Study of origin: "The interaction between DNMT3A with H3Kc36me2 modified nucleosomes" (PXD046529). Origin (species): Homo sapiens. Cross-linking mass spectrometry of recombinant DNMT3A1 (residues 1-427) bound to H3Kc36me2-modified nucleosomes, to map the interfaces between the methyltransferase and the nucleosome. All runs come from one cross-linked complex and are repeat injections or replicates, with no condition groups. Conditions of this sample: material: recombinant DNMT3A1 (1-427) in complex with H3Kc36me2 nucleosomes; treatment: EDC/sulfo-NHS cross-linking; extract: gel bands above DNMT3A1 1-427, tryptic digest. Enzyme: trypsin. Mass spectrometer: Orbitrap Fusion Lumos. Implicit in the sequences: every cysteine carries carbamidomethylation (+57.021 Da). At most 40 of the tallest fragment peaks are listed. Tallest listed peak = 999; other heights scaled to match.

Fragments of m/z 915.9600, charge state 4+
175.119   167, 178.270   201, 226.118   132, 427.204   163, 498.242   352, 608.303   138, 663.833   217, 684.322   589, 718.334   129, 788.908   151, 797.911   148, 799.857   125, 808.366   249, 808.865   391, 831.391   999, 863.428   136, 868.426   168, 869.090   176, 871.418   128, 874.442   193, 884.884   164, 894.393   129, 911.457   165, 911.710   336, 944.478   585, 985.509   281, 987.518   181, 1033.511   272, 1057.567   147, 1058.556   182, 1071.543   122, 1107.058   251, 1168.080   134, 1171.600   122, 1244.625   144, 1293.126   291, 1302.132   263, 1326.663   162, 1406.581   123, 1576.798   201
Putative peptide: [+42.0106]-VTVEHPDKLEEKFPQVAATGDGPDIIFWAHDR picked at isotope +1 (confidence 75%); else VTVEHPDK[+42.0106]LEEKFPQVAATGDGPDIIFWAHDR picked at isotope +1 (confidence 10%); else VTVEHPDKLEEK[+42.0106]FPQVAATGDGPDIIFWAHDR picked at isotope +1 (confidence 5%)
Too few site-determining ions to place the modification firmly.
Observed mass: 3659.811 Da (M+1 peak)
Peak labels, assuming the first:
175.119   167 "y1", 178.270   201 "unassigned", 226.118   132 "PQ internal", 427.204   163 "y3", 498.242   352 "y4", 608.303   138 "b5", 663.833   217 "y11^2", 684.322   589 "y5", 718.334   129 "unassigned", 788.908   151 "b13-H2O^2", 797.911   148 "b13^2", 799.857   125 "unassigned", 808.366   249 "unassigned", 808.865   391 "unassigned", 831.391   999 "y6", 863.428   136 "unassigned", 868.426   168 "b24^3", 869.090   176 "unassigned", 871.418   128 "y16^2", 874.442   193 "unassigned", 884.884   164 "unassigned", 894.393   129 "unassigned", 911.457   165 "p-NH3^4", 911.710   336 "p-NH3^4+i", 944.478   585 "y7", 985.509   281 "unassigned", 987.518   181 "unassigned", 1033.511   272 "y19^2", 1057.567   147 "y8", 1058.556   182 "unassigned", 1071.543   122 "unassigned", 1107.058   251 "unassigned", 1168.080   134 "unassigned", 1171.600   122 "unassigned", 1244.625   144 "b23^2", 1293.126   291 "b24-H2O^2", 1302.132   263 "b24^2", 1326.663   162 "y11", 1406.581   123 "unassigned", 1576.798   201 "b13-H2O"